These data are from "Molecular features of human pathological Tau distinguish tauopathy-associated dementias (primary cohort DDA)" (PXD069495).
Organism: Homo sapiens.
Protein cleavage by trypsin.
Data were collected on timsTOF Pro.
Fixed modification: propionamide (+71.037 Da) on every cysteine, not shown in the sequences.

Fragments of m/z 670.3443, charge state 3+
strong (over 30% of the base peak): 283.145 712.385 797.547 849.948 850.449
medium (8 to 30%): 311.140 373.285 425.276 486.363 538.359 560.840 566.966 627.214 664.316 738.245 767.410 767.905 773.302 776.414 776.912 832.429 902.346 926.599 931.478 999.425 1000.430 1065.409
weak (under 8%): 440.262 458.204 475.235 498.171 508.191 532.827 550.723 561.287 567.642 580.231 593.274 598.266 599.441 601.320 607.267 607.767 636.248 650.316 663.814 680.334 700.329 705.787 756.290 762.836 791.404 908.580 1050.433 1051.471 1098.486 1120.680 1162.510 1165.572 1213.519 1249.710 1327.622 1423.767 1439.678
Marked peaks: 373.285 [y3]; 486.363 [y4]; 599.441 [y5]; 797.547 [y7]; 926.599 [y8]; 1120.680 [y10]; 560.840 [y10^2]; 1249.710 [y11]; 1423.767 [y12]; 712.385 [y12^2]; 776.414 [y13^2]; 849.948 [y14^2]; 566.966 [y14^3]; 931.478 [y15^2]; 311.140 [b2]; 458.204 [b3]; 705.787 [b11^2]; 908.580 [y8-H2O]; 767.410 [y13-H2O^2]; 767.905 [y13-NH3^2]; 1065.409 [b8-H2O]; 283.145 [a2]; 425.276 [internal PTLL]; 538.359 [internal PTLLL]; 776.912 [y13^2 isotope]; 850.449 [y14^2 isotope]
Matches:
  FYFQCEGHEPTLLLIK, 0.99
Chemical formula: C95H141N21O25S | Calculated monoisotopic mass: 2008.0128 Da | Precursor error: -0.9 ppm | Intensity explained: 68% | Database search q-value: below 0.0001 | Stretches of unproven order: G7-H8, P10-T11, L14-K16